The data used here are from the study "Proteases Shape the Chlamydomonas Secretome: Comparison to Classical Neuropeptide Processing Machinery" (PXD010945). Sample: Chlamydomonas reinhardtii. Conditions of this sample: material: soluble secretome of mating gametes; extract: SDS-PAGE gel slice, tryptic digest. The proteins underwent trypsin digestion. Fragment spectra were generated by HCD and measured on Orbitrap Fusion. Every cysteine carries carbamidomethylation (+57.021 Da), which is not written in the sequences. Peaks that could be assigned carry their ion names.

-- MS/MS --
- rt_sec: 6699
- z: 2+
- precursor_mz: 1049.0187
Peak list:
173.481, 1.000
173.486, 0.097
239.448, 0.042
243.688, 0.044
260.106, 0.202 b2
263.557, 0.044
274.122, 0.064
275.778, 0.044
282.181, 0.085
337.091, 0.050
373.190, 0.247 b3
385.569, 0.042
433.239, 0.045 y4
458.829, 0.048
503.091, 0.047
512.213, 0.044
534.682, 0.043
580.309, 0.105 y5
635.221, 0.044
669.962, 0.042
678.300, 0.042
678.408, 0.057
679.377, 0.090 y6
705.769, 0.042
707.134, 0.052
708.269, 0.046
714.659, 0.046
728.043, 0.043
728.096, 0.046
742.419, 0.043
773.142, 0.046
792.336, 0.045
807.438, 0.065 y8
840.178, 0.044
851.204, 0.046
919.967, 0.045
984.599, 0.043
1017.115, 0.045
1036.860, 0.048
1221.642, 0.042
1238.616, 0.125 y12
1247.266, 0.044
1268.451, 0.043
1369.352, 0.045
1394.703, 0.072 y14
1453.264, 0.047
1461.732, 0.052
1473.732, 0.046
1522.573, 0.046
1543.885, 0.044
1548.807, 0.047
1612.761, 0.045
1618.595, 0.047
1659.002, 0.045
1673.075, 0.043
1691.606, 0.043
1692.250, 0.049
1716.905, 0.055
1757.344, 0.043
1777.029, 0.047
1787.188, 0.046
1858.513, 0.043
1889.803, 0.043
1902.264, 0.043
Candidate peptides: {"VCLLGCGVSTGWGAVFNTAK": "probable"}
Modifications: only the fixed ones
Elemental formula: C92H145N25O27S2
Theoretical neutral mass: 2096.0183 Da
Explained intensity: 21%
Bond coverage: 8 of 19
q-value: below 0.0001
Neutral mass: 2096.023 Da
Order taken from the database: V1-C2, L4-C6, G7-V8, S9-W12, G13-A14, N17-K20